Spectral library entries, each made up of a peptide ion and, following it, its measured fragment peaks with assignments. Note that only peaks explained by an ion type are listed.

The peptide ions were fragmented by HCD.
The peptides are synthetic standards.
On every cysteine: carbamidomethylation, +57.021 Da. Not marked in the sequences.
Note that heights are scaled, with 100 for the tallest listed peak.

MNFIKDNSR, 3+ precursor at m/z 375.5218
104.053  9 = imm M,
120.081  69 = imm F,
158.092  12 = y1-NH3,
175.119  83 = y1,
229.065  6 = b2-NH3,
245.124  19 = y2-NH3,
246.092  10 = b2,
301.645  12 = y5-NH3++,
310.163  30 = y5++,
366.703  15 = y6++,
440.237  11 = y7++,
474.194  7 = y4-NH3,
488.747  9 = y8-NH3++,
491.220  79 = y4,
619.315  100 = y5,
732.398  35 = y6
Estimated confidence: almost certain, 99%

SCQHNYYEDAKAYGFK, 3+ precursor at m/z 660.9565
120.081  12 = imm F,
129.102  59 = y1-H2O,
130.086  20 = y1-NH3,
136.076  100 = imm Y,
147.113  37 = y1,
248.070  36 = b2,
334.176  45 = y3-NH3,
351.202  15 = y3,
357.202  14 = y6++,
392.721  76 = y7++,
450.235  24 = y8++,
513.187  13 = b4,
514.266  18 = y4,
514.756  11 = y9++,
585.303  54 = y5,
596.288  18 = y10++,
599.217  13 = b9++,
627.230  20 = b5,
631.946  26 = y15+++,
654.951  29 = p-H2O+++,
655.283  68 = p-NH3+++,
677.820  13 = y11++,
713.399  24 = y6,
734.846  26 = y12++,
784.435  19 = y7,
790.294  49 = b6,
803.370  60 = y13++,
858.394  19 = y14-H2O++,
858.891  44 = y14-NH3++,
867.401  25 = y14++,
899.462  37 = y8,
917.878  11 = b15++,
953.358  18 = b7,
1028.505  28 = y9,
1082.399  14 = b8,
1197.425  32 = b9,
1268.465  19 = b10
Estimated confidence: almost certain, 99%

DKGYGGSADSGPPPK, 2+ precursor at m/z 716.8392
129.102  100 = y1-H2O,
130.085  5 = y1-NH3,
136.075  12 = imm Y,
147.113  8 = y1,
155.081  6 = int(GP),
195.112  8 = int(PP),
226.118  50 = b2-H2O,
226.155  8 = y2-H2O,
227.102  8 = b2-NH3,
242.113  6 = int(SGP),
244.128  20 = b2,
244.165  36 = y2,
252.133  5 = int(GPP),
273.156  6 = a3,
283.140  15 = b3-H2O,
301.150  19 = b3,
323.207  13 = y3-H2O,
341.219  71 = y3,
349.187  5 = int(KGY),
420.262  11 = y4-H2O,
436.220  15 = a4,
438.271  82 = y4,
464.215  9 = b4,
495.295  23 = y5,
582.325  35 = y6,
650.809  5 = y14-NH3++,
659.328  5 = y14++,
665.290  6 = b7,
697.353  13 = y7,
768.397  8 = y8,
855.426  11 = y9,
912.440  17 = y10,
969.462  62 = y11,
977.410  6 = b11-H2O,
978.389  5 = b11-NH3,
995.407  11 = b11,
1132.527  14 = y12,
1189.550  35 = y13
Estimated confidence: almost certain, 99%

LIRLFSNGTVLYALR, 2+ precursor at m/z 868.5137
112.086  18 = imm R-NH3,
120.080  13 = imm F,
136.076  34 = imm Y,
157.108  8 = y1-H2O,
157.133  9 = int(AL-CO),
158.092  14 = y1-NH3,
175.119  100 = y1,
185.128  9 = int(AL),
199.180  53 = a2,
227.175  29 = b2,
235.107  9 = int(FS),
261.158  6 = int(LF),
271.176  24 = y2-NH3,
277.154  9 = int(LY),
288.201  10 = y2,
342.211  11 = y3-NH3,
348.193  7 = int(LFS),
359.240  8 = y3,
366.250  51 = b3-NH3,
383.276  35 = b3,
479.337  7 = b4-NH3,
492.786  18 = b9-H2O++,
501.794  10 = b9++,
505.277  10 = y4-NH3,
522.299  10 = y4,
542.322  11 = b10-H2O++,
635.388  16 = y5,
746.918  16 = y13-NH3++,
755.427  7 = y13++,
755.929  10 = y13++ 13C,
859.507  18 = p-H2O++,
860.005  22 = p-NH3++,
892.532  19 = y8,
901.532  10 = b8,
984.555  12 = b9-H2O,
1002.561  21 = b9,
1006.565  17 = y9,
1073.643  28 = a10,
1093.592  45 = y10,
1101.640  40 = b10,
1186.736  21 = a11,
1214.730  28 = b11,
1240.666  55 = y11,
1349.800  18 = a12,
1353.751  44 = y12,
1377.784  11 = b12,
1420.825  13 = a13,
1448.832  14 = b13,
1492.824  18 = y13-NH3,
1533.915  26 = a14,
1561.893  9 = b14
Estimated confidence: almost certain, 99%